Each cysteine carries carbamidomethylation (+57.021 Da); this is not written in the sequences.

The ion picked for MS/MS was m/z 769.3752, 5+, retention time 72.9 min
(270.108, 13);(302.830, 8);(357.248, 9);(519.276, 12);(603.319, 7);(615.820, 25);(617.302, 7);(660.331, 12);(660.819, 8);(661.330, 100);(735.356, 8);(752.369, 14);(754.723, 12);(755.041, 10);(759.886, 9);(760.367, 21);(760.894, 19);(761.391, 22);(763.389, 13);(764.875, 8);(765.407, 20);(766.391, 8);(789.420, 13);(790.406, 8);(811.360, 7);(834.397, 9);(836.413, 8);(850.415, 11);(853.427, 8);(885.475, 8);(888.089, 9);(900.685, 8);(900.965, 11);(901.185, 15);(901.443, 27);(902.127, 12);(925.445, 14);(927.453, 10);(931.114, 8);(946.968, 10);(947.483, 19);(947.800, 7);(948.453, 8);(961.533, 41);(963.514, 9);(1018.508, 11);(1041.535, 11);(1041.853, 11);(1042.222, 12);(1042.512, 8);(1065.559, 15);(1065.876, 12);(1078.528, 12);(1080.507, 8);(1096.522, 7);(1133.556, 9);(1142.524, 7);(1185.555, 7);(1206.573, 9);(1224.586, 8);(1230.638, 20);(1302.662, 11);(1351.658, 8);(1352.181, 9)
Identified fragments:
ion	m/z
y5	519.276
y7 +FV	765.407
y9 +PV	961.533
y12 +PGD	1230.638
y12²⁺	615.820
y15²⁺ +PLH	789.420
y24²⁺	1351.658
y24³⁺	901.443
y28³⁺	1041.535
internal PGD	270.108
internal PLHPGD	617.302
Candidates, best first:
- NESGDM[+15.9949]AAVIHPNLQDQDWKPLHPGDPVFVSLDGK, 60%
- other, 40%
Precursor neutral mass: 3841.840 Da

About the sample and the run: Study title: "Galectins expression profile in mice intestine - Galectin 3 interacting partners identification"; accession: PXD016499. The biological material was derived from Mus musculus. Enzymatic digestion was performed using trypsin. For these spectra the fragmentation method was HCD.